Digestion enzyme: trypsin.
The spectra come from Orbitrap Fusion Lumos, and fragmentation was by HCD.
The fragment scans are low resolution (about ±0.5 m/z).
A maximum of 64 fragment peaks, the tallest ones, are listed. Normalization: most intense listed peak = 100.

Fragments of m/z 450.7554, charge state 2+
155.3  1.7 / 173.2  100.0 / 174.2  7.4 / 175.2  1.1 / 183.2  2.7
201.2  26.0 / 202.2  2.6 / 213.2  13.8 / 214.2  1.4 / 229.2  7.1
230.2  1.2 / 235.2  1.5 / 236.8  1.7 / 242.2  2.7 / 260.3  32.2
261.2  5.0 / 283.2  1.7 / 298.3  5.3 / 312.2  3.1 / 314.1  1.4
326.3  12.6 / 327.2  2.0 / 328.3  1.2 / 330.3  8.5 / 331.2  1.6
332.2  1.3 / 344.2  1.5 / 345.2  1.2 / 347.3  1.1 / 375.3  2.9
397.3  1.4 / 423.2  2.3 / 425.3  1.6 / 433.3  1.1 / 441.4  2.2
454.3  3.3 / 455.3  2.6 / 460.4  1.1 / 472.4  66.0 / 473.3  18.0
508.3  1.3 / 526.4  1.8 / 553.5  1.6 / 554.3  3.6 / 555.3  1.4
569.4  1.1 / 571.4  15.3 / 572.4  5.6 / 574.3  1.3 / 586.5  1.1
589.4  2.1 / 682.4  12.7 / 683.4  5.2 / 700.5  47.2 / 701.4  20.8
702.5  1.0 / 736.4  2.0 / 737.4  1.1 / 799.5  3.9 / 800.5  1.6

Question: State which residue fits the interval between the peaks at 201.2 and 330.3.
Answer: The observed gap, 129.1, agrees with the residue mass of glutamate (E), 129.0.

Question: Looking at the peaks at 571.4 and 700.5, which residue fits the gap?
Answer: The step is 129.1; glutamate (E) has residue mass 129.0 and matches it.

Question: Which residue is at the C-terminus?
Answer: K, lysine.

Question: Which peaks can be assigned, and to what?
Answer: {"y2": 260.3, "y3": 375.3, "y4": 472.4, "y5": 571.4, "y6": 700.5, "y7": 799.5, "b2": 201.2, "b3": 330.3, "y2-H2O": 242.2, "y4-H2O": 454.3, "y5-NH3": 554.3, "y6-H2O": 682.4, "b2-H2O": 183.2, "b3-H2O": 312.2, "b7-H2O": 736.4, "a2": 173.2, "y4 M+1": 473.3, "y5-NH3 M+1": 555.3, "y5 M+1": 572.4, "y6 M+1": 701.4, "b7-H2O M+1": 737.4, "y7 M+1": 800.5}

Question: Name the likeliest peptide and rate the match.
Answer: TVEVPDIK (confidence 99%)